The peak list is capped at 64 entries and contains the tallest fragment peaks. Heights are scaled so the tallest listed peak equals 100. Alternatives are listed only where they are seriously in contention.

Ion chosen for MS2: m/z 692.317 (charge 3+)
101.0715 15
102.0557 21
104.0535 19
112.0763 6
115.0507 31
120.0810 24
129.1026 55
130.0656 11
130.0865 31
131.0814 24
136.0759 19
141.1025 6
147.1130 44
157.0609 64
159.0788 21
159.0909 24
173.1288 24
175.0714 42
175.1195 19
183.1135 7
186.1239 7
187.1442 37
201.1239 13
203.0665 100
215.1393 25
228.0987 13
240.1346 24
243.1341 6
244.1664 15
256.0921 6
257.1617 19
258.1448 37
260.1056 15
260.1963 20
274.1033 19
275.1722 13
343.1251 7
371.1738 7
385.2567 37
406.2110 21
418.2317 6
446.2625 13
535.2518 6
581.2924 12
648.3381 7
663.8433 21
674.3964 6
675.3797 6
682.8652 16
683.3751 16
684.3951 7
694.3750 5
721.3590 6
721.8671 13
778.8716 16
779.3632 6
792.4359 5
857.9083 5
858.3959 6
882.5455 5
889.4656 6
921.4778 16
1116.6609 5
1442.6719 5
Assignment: SDASGTN(deam)DFREFVLEMQK
Estimated probability: 0.99
Next best: nothing close
Calculated mass: 2073.9313 Da | Bonds covered: 11 of 17 | Stretches of unproven order: S1-D2, G5-T6, F9-V13
Matched peaks: imm(Q) at 101.0715; imm(E) at 102.0557; imm(M) at 104.0535; imm(F) at 120.0810; y1-H2O at 129.1026; y1-NH3 at 130.0865; y1 at 147.1130; a2 at 175.0714; b2 at 203.0665; b3-H2O at 256.0921; y2-H2O at 257.1617; y2-NH3 at 258.1448; b3 at 274.1033; y2 at 275.1722; b4-H2O at 343.1251; y3 at 406.2110; y4 at 535.2518; y5 at 648.3381; y10(2+) at 663.8433; y11(2+) at 721.3590; y12(2+) at 778.8716; y14(2+) at 857.9083

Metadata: Sample origin: Homo sapiens. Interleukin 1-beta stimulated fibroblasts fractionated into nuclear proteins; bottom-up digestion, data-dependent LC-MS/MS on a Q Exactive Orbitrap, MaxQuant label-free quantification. The sample: material: fibroblast cells; treatment: interleukin 1-beta; extract: nuclear protein fraction; method: data-dependent LC-MS/MS, Q Exactive, label-free. Digested with trypsin. Which fragmentation method? HCD.